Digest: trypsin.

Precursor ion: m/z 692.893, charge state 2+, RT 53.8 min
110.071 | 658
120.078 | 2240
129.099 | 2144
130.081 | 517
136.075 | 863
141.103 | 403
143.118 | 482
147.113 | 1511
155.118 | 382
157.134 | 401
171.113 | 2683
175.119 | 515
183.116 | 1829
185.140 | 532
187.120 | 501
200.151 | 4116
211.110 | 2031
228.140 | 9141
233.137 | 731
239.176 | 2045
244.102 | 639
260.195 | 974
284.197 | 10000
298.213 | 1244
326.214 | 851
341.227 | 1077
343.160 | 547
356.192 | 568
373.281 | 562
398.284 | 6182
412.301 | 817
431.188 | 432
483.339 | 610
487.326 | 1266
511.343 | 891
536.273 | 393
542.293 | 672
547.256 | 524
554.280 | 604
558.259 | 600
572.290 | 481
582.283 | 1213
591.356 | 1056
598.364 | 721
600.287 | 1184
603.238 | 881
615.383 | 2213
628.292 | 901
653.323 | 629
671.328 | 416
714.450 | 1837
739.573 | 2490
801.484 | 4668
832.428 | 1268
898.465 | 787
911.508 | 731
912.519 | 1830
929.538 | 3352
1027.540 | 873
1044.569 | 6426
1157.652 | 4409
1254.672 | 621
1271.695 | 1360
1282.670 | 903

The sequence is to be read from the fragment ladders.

A precursor at m/z 692.893 with charge 2+ means a neutral mass of 1383.771 Da.

y series, C-terminal residue first, counted from water plus a proton (19.018):
y1 147.113: +128.095 = K
y2 260.195: +113.082 = L/I
y3 373.281: +113.086 = L/I
y4 487.326: +114.045 = N
y5 615.383: +128.057 = Q
y6 714.450: +99.067 = V
y7 801.484: +87.034 = S
y8 929.538: +128.054 = Q
y9 1044.569: +115.031 = D
y10 1157.652: +113.083 = L/I
y11 1271.695: +114.043 = N
Subtracting the last y ion from MH+: 113.08 = L/I

The b series is read from the N-terminus and starts from a proton (1.007):
b ion 671.328: +670.321 = an open gap
b ion 898.465: +227.137 = a mass that would fit A + R, or L/I + N, or Q + V

The match is the peptide INLDQSVQNLLK. Its calculated mass is 1383.772 Da. The ladders do not distinguish L from I.

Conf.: high, 99%
Assignments: y1 = 147.113; b2-NH3 = 211.110; y2 = 260.195; internal NLD = 343.160; internal QNL = 356.192; y3 = 373.281; y4 = 487.326; y5 = 615.383; b6-H2O = 653.323; b6 = 671.328; y6 = 714.450; y7 = 801.484; b8 = 898.465; y8-NH3 = 912.519; y8 = 929.538; y9-NH3 = 1027.540; y9 = 1044.569; y10 = 1157.652; y11-NH3 = 1254.672; y11 = 1271.695